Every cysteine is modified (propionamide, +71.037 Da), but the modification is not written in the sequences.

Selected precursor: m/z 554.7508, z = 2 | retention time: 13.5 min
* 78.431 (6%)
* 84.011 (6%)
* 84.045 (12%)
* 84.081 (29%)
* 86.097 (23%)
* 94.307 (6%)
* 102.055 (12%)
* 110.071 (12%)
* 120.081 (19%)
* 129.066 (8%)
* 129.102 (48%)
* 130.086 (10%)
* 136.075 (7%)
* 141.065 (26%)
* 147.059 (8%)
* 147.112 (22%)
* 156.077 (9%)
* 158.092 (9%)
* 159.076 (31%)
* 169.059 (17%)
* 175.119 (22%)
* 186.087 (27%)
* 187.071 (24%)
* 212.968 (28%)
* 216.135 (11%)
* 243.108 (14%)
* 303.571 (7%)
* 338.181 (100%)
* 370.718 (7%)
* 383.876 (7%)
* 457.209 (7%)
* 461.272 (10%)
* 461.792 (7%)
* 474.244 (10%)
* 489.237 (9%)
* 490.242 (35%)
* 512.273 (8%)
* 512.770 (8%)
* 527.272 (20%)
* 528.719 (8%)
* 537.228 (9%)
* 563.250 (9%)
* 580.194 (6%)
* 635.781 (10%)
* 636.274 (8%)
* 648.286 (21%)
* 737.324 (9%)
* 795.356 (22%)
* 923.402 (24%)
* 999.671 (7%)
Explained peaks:
84.045 immonium Q-NH3
120.081 immonium F
158.092 a2
169.059 b2-NH3
175.119 y1
186.087 b2
243.108 b3
457.209 y4-NH3
474.244 y4
648.286 y5
795.356 y6
923.402 y8
Matches: {"GQGAFCNGQR": 0.99}
Mods: only the fixed ones | Formula: C44H69N17O15S | Monoisotopic mass: 1107.4880 Da | Backbone bonds with an ion: 6 of 9 | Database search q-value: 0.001 | Taxon: Bos taurus | Neutral mass: 1107.487 Da | Residues the ladder does not order: G1-Q2, N7-Q9

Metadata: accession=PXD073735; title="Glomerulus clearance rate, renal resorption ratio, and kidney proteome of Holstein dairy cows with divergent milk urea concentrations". Sample species: Bos taurus. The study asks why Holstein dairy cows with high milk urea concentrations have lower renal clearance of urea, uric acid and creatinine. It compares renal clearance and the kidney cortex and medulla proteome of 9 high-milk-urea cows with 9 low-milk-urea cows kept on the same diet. Sample conditions: strain: German Holstein; material: kidney cortex and medulla; medium: total mixed ration, 15% crude protein. Proteolytic enzyme: trypsin. Instrument: Q Exactive HF.